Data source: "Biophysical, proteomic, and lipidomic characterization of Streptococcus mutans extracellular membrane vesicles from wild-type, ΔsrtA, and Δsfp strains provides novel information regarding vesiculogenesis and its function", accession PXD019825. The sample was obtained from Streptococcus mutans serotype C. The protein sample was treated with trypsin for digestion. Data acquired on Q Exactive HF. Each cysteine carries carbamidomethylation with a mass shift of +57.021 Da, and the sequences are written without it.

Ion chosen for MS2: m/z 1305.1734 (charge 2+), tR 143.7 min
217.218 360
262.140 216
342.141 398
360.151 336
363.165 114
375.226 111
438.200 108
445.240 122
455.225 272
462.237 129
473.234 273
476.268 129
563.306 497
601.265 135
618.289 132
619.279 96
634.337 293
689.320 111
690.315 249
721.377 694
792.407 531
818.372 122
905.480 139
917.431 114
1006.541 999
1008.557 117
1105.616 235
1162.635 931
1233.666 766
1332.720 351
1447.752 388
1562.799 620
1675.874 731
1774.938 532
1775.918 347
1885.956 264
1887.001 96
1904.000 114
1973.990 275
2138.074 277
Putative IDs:
* SNTGIYAQVIDDVAGVTLASASTLDK (0.99)
Explained intensity: 86%
Bonds covered: 19 of 25
Source protein: Large ribosomal subunit protein uL18 (rplR, Q8DS29)
Residues: 36-61
Protein's organism: Streptococcus mutans
Neutral mass: 2608.332 Da
Peak identities:
217.218 360 unknown
262.140 216 y2
342.141 398 b4-H2O
360.151 336 b4
363.165 114 YAQ internal
375.226 111 y3
438.200 108 unknown
445.240 122 a5
455.225 272 b5-H2O
462.237 129 YAQV internal
473.234 273 b5
476.268 129 y4
563.306 497 y5
601.265 135 unknown
618.289 132 b6-H2O
619.279 96 b6-NH3
634.337 293 y6
689.320 111 b7-H2O
690.315 249 b7-NH3
721.377 694 y7
792.407 531 y8
818.372 122 b8-NH3
905.480 139 y9
917.431 114 b9-NH3
1006.541 999 y10
1008.557 117 unknown
1105.616 235 y11
1162.635 931 y12
1233.666 766 y13
1332.720 351 y14
1447.752 388 y15
1562.799 620 y16
1675.874 731 y17
1774.938 532 y18
1775.918 347 unknown
1885.956 264 y19-NH3
1887.001 96 unknown
1904.000 114 unknown
1973.990 275 unknown
2138.074 277 unknown